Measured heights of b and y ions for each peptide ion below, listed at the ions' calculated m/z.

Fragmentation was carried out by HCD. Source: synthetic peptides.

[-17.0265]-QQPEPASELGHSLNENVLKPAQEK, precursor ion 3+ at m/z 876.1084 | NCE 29
[147.113]=12 y1
[240.098]=24 b2
[276.155]=3 y2
[337.151]=21 b3
[350.703]=2 y6++
[404.214]=6 y3
[456.779]=3 y8++
[466.193]=12 b4
[475.251]=4 y4
[513.801]=6 y9++
[572.304]=90 y5
[578.322]=2 y10++
[634.283]=3 b6
[635.344]=2 y11++
[700.399]=20 y6
[735.402]=6 y13++
[803.931]=9 y14++
[813.483]=32 y7
[832.442]=16 y15++
[888.984]=10 y16++
[907.421]=3 b17++
[912.551]=5 y8
[953.505]=8 y17++
[997.021]=17 y18++
[1026.594]=7 y9
[1032.540]=11 y19++
[1081.066]=100 y20++
[1145.587]=6 y21++
[1155.637]=4 y10
[1194.114]=13 y22++
[1269.680]=4 y11
[1382.764]=3 y12
[1469.796]=5 y13
[1663.876]=2 y15

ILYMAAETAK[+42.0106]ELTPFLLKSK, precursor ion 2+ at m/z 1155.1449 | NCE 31
[227.175]=50 b2
[234.145]=13 y2
[362.240]=39 y3
[390.239]=60 b3
[475.324]=26 y4
[588.408]=11 y5
[592.316]=12 b5
[663.353]=10 b6
[832.529]=100 y7
[933.577]=42 y8
[960.529]=12 y17++
[1042.061]=11 y18++
[1046.661]=32 y9
[1175.703]=45 y10
[1345.809]=62 y11
[1416.846]=42 y12
[1517.894]=48 y13
[1646.936]=36 y14
[1717.974]=31 y15

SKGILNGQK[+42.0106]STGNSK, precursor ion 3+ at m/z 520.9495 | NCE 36
[147.113]=14 y1
[216.134]=21 b2
[234.145]=19 y2
[273.156]=6 b3
[335.698]=2 b7++
[348.188]=8 y3
[382.201]=3 y7++
[386.240]=14 b4
[405.209]=32 y4
[446.230]=2 y8++
[499.324]=15 b5
[506.257]=41 y5
[593.289]=100 y6
[613.367]=8 b6
[670.388]=7 b7
[763.394]=45 y7
[798.447]=22 b8
[948.474]=3 y9

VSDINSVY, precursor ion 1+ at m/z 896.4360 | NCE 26
[182.081]=2 y1
[187.108]=9 b2
[281.150]=12 y2
[302.135]=62 b3
[368.182]=4 y3
[415.219]=42 b4
[482.225]=14 y4
[529.262]=58 b5
[595.309]=5 y5
[616.294]=81 b6
[715.362]=100 b7

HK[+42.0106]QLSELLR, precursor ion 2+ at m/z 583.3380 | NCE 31
[175.119]=16 y1
[288.203]=2 y2
[308.172]=63 b2
[401.287]=8 y3
[436.230]=5 b3
[514.809]=15 y8++
[530.330]=4 y4
[549.314]=6 b4
[617.362]=18 y5
[636.346]=2 b5
[730.446]=30 y6
[765.389]=6 b6
[858.504]=100 y7
[878.473]=7 b7
[991.557]=3 b8
[1028.610]=63 y8

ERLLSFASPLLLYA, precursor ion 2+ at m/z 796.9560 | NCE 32
[253.118]=100 y2
[286.151]=3 b2
[366.202]=5 y3
[399.235]=3 b3
[409.232]=5 b7++
[452.748]=12 b8++
[501.274]=41 b9++
[512.319]=9 b4
[557.816]=21 b10++
[592.370]=2 y5
[599.351]=8 b5
[614.358]=9 b11++
[689.423]=3 y6
[746.420]=12 b6
[817.457]=19 b7
[904.489]=55 b8
[1001.541]=4 b9
[1114.625]=100 b10
[1227.710]=72 b11
[1340.794]=40 b12

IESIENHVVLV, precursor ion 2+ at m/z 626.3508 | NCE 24
[118.086]=6 y1
[231.170]=48 y2
[243.134]=53 b2
[330.166]=9 b3
[461.735]=16 b8++
[511.269]=47 b9++
[567.811]=26 b10++
[809.452]=10 y7
[922.463]=18 b8
[1009.568]=62 y9
[1021.531]=100 b9
[1134.615]=17 b10
[1138.610]=8 y10

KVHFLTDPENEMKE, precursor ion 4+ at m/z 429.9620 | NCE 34
[148.060]=18 y1
[228.171]=2 b2
[256.653]=2 b4++
[276.155]=42 y2
[313.195]=10 b5++
[363.719]=11 b6++
[365.230]=14 b3
[407.196]=23 y3
[421.232]=100 b7++
[469.758]=17 b8++
[512.298]=11 b4
[534.280]=3 b9++
[536.238]=6 y4
[625.382]=6 b5
[650.281]=13 y5
[726.430]=6 b6
[841.457]=14 b7

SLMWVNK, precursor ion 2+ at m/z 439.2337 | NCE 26
[147.113]=9 y1
[201.123]=46 b2
[261.156]=33 y2
[332.164]=4 b3
[339.176]=9 y5++
[360.224]=25 y3
[395.718]=1 y6++
[518.243]=2 b4
[546.303]=43 y4
[677.344]=100 y5
[790.428]=3 y6

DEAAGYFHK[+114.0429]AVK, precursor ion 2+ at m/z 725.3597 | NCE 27
[147.113]=33 y1
[245.077]=90 b2
[246.181]=19 y2
[316.114]=100 b3
[317.218]=17 y3
[387.151]=23 b4
[422.245]=4 y6++
[444.173]=18 b5
[503.777]=8 y7++
[532.288]=43 y8++
[559.356]=27 y4
[567.806]=73 y9++
[602.773]=6 b10++
[603.325]=95 y10++
[607.236]=11 b6
[652.307]=8 b11++
[667.846]=32 y11++
[696.415]=45 y5
[754.304]=5 b7
[843.484]=63 y6
[891.363]=11 b8
[1006.547]=32 y7
[1063.568]=98 y8
[1133.501]=10 b9
[1134.605]=45 y9
[1204.538]=16 b10
[1205.643]=22 y10
[1303.607]=24 b11

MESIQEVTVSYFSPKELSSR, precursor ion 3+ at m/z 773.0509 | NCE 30
[175.119]=15 y1
[261.090]=88 b2
[348.122]=67 b3
[349.183]=7 y3
[452.248]=19 y8++
[462.267]=8 y4
[591.310]=9 y5
[607.314]=18 y10++
[650.830]=49 y11++
[700.364]=37 y12++
[750.888]=86 y13++
[800.422]=60 y14++
[816.457]=59 y7
[864.944]=79 y15++
[903.489]=59 y8
[928.973]=74 y16++
[985.515]=22 y17++
[1029.031]=42 y18++
[1050.558]=67 y9
[1213.621]=35 y10
[1300.653]=100 y11
[1599.838]=6 y14

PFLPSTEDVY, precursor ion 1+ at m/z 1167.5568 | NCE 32
[245.128]=89 b2
[358.213]=51 b3
[455.265]=16 b4
[542.297]=5 b5
[626.267]=5 y5
[772.388]=9 b7
[810.352]=100 y7
[887.415]=36 b8
[923.436]=25 y8
[986.483]=18 b9

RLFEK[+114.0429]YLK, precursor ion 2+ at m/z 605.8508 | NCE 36
[147.113]=100 y1
[260.197]=50 y2
[270.192]=10 b2
[394.724]=14 b5++
[417.261]=19 b3
[423.260]=17 y3
[476.256]=6 b6++
[546.303]=86 b4
[665.398]=10 y4
[788.441]=68 b5
[794.441]=5 y5
[941.509]=5 y6
[951.505]=86 b6
[1054.593]=6 y7
[1064.589]=44 b7

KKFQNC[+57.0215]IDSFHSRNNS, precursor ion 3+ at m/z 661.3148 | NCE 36
[106.050]=5 y1
[129.102]=100 b2++
[220.093]=3 y2
[257.197]=18 b2
[323.687]=3 b5++
[334.136]=2 y3
[357.668]=42 y6++
[403.703]=4 b6++
[404.266]=6 b3
[431.202]=8 y7++
[460.245]=1 b7++
[474.718]=14 y8++
[490.237]=19 y4
[517.758]=5 b8++
[532.231]=6 y9++
[532.324]=2 b4
[561.274]=3 b9++
[577.269]=79 y5
[588.773]=3 y10++
[646.367]=3 b5
[668.789]=4 y11++
[703.338]=3 b11++
[714.328]=62 y6
[725.810]=7 y12++
[789.839]=3 y13++
[806.398]=6 b6
[861.396]=17 y7
[863.374]=15 y14++
[927.421]=8 y15++
[948.428]=27 y8
[1034.509]=4 b8
[1063.455]=31 y9
[1121.541]=3 b9
[1176.539]=7 y10
[1268.609]=2 b10
[1336.570]=3 y11
[1450.613]=1 y12